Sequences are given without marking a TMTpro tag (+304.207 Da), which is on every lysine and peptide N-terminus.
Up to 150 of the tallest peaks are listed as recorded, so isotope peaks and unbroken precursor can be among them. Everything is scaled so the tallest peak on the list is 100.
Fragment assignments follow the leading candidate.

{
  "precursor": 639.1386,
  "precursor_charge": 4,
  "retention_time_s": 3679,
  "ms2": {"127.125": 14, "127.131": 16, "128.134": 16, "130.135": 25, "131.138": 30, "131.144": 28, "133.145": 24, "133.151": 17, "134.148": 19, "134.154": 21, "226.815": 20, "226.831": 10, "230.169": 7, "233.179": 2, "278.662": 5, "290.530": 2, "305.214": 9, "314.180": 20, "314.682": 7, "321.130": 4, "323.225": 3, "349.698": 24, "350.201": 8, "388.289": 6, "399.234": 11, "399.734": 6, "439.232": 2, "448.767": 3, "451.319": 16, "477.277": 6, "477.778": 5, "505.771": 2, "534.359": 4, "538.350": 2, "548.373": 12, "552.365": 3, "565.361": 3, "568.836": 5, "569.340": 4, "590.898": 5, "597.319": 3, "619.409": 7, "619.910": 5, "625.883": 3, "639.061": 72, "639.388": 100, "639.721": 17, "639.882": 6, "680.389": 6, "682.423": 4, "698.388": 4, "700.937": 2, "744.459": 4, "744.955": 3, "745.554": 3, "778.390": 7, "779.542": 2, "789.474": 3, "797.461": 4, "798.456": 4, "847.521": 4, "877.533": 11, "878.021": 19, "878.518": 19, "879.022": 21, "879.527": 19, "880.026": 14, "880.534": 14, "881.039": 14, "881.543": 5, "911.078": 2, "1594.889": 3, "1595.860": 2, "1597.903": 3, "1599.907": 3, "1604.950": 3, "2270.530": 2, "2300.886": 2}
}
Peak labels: 451.319 [y(1)], 548.373 [y(2)], 534.359 [y(4)^2], 590.898 [y(5)^2], 619.409 [y(6)^2], 700.937 [y(7)^2], 744.459 [y(8)^2], 278.662 [b(2)^2], 314.180 [b(3)^2], 698.388 [b(4)], 349.698 [b(4)^2], 797.461 [b(5)], 399.234 [b(5)^2], 448.767 [b(6)^2], 477.277 [b(7)^2], 305.214 [intact tag], 127.125 [tag reporter], 127.131 [tag reporter], 128.134 [tag reporter], 130.135 [tag reporter], 131.138 [tag reporter], 131.144 [tag reporter], 133.145 [tag reporter], 133.151 [tag reporter], 134.148 [tag reporter], 134.154 [tag reporter], 314.682 [b(3)^2+i], 350.201 [b(4)^2+i], 399.734 [b(5)^2+i], 477.778 [b(7)^2+i], 619.910 [y(6)^2+i], 744.955 [y(8)^2+i]
Best match: HNAAVVGLSYGISKPK, 99%
Theoretical neutral mass: 2552.5260 Da
Precursor error: -0.3 ppm
Matched intensity: 45%
Bonds covered: 13 of 15
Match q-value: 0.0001
From protein: Uncharacterized protein (Bd1448, Q6MN17)
Protein's organism: Bdellovibrio bacteriovorus
Measured neutral mass: 2552.525 Da

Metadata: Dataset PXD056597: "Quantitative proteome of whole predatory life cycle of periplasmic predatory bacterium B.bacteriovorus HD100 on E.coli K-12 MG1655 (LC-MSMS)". In terms of species, the sample is from Bdellovibrio bacteriovorus HD100. Proteins were proteolysed with trypsin. Tandem mass spectra were obtained on Orbitrap Fusion Lumos.